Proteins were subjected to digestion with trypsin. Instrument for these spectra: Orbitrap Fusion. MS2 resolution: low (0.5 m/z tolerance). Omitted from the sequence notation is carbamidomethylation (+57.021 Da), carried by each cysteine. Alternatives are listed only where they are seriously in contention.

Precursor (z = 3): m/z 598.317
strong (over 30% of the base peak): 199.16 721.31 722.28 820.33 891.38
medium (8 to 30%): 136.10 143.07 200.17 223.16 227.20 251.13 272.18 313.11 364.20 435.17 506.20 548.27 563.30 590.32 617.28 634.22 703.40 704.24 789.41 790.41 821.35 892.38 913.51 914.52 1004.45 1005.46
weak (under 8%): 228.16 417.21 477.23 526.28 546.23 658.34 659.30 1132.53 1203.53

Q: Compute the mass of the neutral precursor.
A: 1791.929 Da; that is (m/z − 1.00728) times 3.

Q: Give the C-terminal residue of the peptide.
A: Arginine, symbol R.

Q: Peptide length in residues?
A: Length: 16 residues.

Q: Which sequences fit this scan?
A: LISYLAQLAVSQNCGR
Conf.: secure, 99%

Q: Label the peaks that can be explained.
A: 136.10 = Y immonium | 199.16 = a2 | 227.20 = b2 | 477.23 = b4 | 506.20 = y4 | 590.32 = b5 | 617.28 = y5-NH3 | 634.22 = y5 | 659.30 = y12++ | 721.31 = y6 | 722.28 = y6 isotope | 789.41 = b7 | 820.33 = y7 | 821.35 = y7 isotope | 891.38 = y8 | 892.38 = y8 isotope | 1004.45 = y9 | 1005.46 = y9 isotope | 1132.53 = y10 | 1203.53 = y11

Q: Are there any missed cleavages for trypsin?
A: Zero.